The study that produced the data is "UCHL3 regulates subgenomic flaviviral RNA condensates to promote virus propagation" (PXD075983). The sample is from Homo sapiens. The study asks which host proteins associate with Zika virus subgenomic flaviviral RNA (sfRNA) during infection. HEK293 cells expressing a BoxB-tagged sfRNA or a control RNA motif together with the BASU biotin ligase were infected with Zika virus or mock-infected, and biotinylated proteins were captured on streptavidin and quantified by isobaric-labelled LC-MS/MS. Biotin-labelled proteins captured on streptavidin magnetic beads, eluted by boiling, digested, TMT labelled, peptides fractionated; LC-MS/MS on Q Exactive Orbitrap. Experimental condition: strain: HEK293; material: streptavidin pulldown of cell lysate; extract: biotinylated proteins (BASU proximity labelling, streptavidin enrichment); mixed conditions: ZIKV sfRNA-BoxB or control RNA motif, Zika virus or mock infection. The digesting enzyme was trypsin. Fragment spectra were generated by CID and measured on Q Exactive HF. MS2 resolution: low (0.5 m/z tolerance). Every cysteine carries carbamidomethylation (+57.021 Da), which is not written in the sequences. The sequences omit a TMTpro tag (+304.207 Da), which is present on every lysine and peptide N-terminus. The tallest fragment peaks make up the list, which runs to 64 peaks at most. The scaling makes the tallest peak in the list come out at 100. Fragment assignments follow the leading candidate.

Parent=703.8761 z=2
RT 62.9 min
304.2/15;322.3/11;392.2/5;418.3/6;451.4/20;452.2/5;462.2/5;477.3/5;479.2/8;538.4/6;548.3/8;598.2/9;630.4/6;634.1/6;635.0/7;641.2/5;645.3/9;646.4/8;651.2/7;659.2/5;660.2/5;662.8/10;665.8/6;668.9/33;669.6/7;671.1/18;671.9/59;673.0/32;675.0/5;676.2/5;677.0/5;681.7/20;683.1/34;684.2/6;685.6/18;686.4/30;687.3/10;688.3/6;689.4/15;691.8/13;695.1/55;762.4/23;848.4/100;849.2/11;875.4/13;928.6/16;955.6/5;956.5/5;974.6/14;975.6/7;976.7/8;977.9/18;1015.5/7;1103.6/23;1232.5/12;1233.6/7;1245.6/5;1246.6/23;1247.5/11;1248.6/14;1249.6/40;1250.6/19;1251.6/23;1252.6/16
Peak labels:
304.2 y2
645.3 y5
928.6 y8
1015.5 y9
392.2 b1
479.2 b2
762.4 b5
875.4 b6
974.6 b7
1103.6 b8
1232.5 b9
956.5 b7-H2O
451.4 a2
548.3 a3
695.1 prec-H2O(2+)
975.6 b7 M+1
1233.6 b9 M+1
ID: SSPGEIVEER (99%)
Calculated monoisotopic mass: 1405.7374 Da | Precursor mass error: +0.2 ppm | Share of listed intensity explained: 26% | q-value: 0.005 | Protein: NEDD4-binding protein 2 (N4BP2, Q86UW6) | Protein's organism: Homo sapiens | Neutral mass: 1405.738 Da | Stretches of unproven order: P3-E5